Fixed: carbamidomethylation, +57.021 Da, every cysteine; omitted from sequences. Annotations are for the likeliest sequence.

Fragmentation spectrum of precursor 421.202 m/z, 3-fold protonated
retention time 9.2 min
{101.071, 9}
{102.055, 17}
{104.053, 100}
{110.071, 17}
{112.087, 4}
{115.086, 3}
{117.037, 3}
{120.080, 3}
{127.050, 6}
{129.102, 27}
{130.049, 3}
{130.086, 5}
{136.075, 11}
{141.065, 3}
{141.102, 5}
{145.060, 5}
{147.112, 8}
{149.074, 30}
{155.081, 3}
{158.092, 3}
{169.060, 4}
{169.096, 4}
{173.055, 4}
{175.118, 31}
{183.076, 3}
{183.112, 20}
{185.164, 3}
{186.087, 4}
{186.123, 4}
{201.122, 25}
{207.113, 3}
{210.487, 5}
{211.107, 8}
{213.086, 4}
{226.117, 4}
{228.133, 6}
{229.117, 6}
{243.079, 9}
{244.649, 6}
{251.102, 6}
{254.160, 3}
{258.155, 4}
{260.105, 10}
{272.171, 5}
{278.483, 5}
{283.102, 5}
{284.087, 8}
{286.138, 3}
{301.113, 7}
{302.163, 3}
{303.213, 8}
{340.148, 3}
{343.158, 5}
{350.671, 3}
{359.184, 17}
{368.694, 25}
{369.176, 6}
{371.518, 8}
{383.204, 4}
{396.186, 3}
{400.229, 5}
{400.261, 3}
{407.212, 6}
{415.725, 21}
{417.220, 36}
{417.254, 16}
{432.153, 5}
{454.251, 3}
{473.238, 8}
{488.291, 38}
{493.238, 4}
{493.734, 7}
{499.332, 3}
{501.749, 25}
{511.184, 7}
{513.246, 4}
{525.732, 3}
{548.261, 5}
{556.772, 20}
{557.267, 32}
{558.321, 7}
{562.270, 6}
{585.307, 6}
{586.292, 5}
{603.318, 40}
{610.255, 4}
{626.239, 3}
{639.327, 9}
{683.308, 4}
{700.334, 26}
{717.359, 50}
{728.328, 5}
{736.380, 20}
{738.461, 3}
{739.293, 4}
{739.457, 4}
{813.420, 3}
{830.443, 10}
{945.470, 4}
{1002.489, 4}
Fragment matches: {"175.118": "y(1)", "303.213": "y(2)", "417.254": "y(3)", "488.291": "y(4)", "244.649": "y(4) 2+", "603.318": "y(5)", "302.163": "y(5) 2+", "717.359": "y(6)", "359.184": "y(6) 2+", "830.443": "y(7)", "415.725": "y(7) 2+", "945.470": "y(8)", "473.238": "y(8) 2+", "1002.489": "y(9)", "501.749": "y(9) 2+", "260.105": "b(2)", "432.153": "b(4)", "158.092": "y(1)-NH3", "400.229": "y(3)-NH3", "585.307": "y(5)-H2O", "586.292": "y(5)-NH3", "700.334": "y(6)-NH3", "350.671": "y(6)-NH3 2+", "813.420": "y(7)-NH3", "407.212": "y(7)-NH3 2+", "493.238": "y(9)-NH3 2+", "556.772": "y(10)-H2O 2+", "557.267": "y(10)-NH3 2+", "243.079": "b(2)-NH3", "145.060": "int. GD-CO", "173.055": "int. GD", "186.087": "int. QG", "201.122": "int. DL-CO", "228.133": "int. LN", "229.117": "int. DL", "286.138": "int. GDL", "301.113": "int. QGD", "343.158": "int. DLN", "101.071": "Imm-Q", "104.053": "Imm-M", "112.087": "Imm-R-NH3"}
Likeliest peptide: MQGDLNDANKR
Conf.: secure, 99%
Molecular formula: C49H84N18O19S
Calculated monoisotopic mass: 1260.5881 Da
Intensity explained: 58%
Bonds covered: 9 of 10
Precursor neutral mass: 1260.584 Da
Termini: one end was not made by the enzyme

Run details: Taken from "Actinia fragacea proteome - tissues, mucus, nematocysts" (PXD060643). The sample comes from Actinia fragacea. Sample conditions: extract: SDT buffer protein extract, trypsin digest. Digestion enzyme: trypsin. Mass spectrometer Q Exactive HF, fragmentation HCD.